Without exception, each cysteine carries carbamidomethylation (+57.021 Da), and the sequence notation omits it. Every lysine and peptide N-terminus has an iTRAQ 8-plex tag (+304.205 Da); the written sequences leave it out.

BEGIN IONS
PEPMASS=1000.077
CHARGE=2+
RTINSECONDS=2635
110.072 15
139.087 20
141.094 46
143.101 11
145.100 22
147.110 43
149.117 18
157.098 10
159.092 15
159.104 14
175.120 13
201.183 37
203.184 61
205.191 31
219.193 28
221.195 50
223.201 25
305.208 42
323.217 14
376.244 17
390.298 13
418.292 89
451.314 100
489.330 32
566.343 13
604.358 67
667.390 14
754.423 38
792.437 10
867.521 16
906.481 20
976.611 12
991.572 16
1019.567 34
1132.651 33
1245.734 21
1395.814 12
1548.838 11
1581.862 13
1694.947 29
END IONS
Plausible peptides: {"LADSTGGLLISTDK": "very strong"}
Modifications: only the fixed ones; Calculated mass: 1998.1458 Da; Bond coverage: 11 of 13; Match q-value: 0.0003; Taxon: Penaeus vannamei; Measured neutral mass: 1998.139 Da; Order taken from the database: S4-T5
Assignments: 390.298 a(1), 418.292 b(1), 451.314 y(1), 489.330 b(2), 566.343 y(2), 604.358 b(3), 667.390 y(3), 754.423 y(4), 792.437 b(5), 906.481 b(7), 991.572 p-17^2, 1019.567 b(8), 1132.651 b(9), 1245.734 b(10), 1548.838 b(13), 1581.862 y(13)

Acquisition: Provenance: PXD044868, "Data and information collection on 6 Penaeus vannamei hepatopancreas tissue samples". Source species: Penaeus vannamei. Conditions of this sample: material: hepatopancreas; treatment: white spot syndrome virus infection; time: 12 h post infection. Digestion protease: trypsin. Which instrument? Q Exactive HF.